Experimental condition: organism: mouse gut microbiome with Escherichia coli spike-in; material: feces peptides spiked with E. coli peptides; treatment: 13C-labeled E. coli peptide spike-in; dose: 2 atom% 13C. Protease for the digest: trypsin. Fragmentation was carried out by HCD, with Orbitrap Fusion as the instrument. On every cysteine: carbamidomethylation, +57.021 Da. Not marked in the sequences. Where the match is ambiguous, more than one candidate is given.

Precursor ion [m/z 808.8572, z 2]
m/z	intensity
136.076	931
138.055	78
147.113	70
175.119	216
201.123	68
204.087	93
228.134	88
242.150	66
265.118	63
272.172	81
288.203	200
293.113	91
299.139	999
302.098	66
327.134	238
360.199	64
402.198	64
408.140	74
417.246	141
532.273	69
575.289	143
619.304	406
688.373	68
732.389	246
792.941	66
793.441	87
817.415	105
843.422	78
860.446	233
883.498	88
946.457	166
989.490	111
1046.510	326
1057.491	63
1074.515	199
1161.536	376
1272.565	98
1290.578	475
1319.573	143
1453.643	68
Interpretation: YYEDGEQISDEIR - 99%
Molecular formula: C69H101N17O28
Calculated monoisotopic mass: 1615.7002 Da
Error: -0.2 ppm
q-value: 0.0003
Observed mass: 1615.700 Da
Marked peaks:
- 136.076: Y immonium
- 175.119: y1
- 201.123: int. IS
- 242.150: int. QI
- 265.118: int. YE-CO
- 288.203: y2
- 293.113: int. YE
- 299.139: a2
- 302.098: int. EDG
- 327.134: b2
- 408.140: int. YED
- 417.246: y3
- 532.273: y4
- 619.304: y5
- 732.389: y6
- 843.422: y7-NH3
- 860.446: y7
- 989.490: y8
- 1046.510: y9
- 1161.536: y10
- 1272.565: y11-H2O
- 1290.578: y11
- 1453.643: y12